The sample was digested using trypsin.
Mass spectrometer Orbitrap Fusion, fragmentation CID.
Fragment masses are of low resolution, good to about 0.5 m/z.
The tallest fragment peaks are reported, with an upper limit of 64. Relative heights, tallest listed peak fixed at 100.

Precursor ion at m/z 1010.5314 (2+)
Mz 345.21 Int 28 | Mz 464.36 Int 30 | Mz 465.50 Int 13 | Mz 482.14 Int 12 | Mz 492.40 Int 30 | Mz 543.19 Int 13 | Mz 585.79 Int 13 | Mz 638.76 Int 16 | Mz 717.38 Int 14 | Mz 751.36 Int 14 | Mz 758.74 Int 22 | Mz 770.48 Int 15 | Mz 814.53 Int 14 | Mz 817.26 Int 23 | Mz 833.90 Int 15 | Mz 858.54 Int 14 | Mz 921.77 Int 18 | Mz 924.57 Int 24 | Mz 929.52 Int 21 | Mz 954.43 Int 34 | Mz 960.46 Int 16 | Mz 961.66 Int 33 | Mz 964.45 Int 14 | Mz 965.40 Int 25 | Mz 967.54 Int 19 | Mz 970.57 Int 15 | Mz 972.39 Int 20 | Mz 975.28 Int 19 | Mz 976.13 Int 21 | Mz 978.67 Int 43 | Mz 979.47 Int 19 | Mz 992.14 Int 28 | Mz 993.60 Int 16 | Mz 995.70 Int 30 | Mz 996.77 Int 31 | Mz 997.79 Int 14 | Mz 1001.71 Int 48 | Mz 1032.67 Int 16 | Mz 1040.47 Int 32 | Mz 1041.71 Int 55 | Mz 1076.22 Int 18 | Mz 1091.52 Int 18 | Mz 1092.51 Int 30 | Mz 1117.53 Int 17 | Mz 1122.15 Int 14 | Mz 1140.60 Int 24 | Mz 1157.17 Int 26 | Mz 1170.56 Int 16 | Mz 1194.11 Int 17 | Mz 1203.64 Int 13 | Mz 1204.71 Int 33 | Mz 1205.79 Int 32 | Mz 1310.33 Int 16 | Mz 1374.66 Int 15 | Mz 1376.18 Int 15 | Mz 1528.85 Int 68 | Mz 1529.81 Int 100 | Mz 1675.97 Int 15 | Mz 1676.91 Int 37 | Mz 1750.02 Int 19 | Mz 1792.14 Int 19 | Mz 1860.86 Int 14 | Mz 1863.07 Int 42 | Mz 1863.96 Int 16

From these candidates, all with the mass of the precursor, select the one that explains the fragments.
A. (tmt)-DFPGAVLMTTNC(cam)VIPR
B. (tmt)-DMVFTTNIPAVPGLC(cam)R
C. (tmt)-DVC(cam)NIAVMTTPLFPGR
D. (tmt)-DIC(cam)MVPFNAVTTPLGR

Best fit: A
b and y ions matched in the spectrum: 11 for A, 3 for B, 3 for C and 6 for D.

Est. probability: 0.99
Assignments: 960.46: y8, 1091.52: y9, 1204.71: y10, 1374.66: y12, 1528.85: y14, 1675.97: y15, 345.21: b1, 492.40: b2, 717.38: b5, 929.52: b7, 464.36: a2, 1032.67: a8, 1001.71: parent-H2O²⁺